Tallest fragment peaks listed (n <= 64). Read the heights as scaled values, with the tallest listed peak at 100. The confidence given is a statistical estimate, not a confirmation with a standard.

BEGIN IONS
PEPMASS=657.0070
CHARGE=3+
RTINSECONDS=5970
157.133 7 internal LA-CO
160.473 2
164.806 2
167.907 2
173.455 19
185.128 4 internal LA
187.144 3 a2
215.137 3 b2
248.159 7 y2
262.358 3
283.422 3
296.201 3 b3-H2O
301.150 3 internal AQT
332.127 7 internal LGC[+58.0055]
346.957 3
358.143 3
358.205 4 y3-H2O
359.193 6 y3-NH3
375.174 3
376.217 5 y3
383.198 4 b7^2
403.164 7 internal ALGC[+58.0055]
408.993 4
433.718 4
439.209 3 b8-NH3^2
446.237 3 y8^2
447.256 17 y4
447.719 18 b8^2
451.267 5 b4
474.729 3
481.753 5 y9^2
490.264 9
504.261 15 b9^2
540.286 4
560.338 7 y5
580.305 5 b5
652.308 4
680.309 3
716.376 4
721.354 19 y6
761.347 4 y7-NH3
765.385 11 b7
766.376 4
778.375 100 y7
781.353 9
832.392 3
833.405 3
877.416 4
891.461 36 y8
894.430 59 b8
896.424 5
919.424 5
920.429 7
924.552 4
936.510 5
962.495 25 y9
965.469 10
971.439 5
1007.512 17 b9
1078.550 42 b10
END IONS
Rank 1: LTVHEGQELALGC[+58.0055]LAQTK
Probability: 0.99
Modified residues: carboxymethylation on C13
Formula: C84H141N23O29S
Precursor error: +0.3 ppm
Matched intensity: 77%
Organism: Mus musculus
Order not fixed by the main ion series: L1-T2, V3-H4, G6-Q7, T17-K18

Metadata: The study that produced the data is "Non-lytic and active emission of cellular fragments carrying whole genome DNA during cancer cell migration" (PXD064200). Organism of origin: Mus musculus. EV proteins from 200 ml conditioned medium; 20 µg in-gel stacking, DTT reduction, alkylation, trypsin; C18 nanoLC 3 h gradient; Orbitrap Fusion DDA, MS1 120k, HCD 15k, top speed. Proteolysis: trypsin. The instrument was Orbitrap Fusion.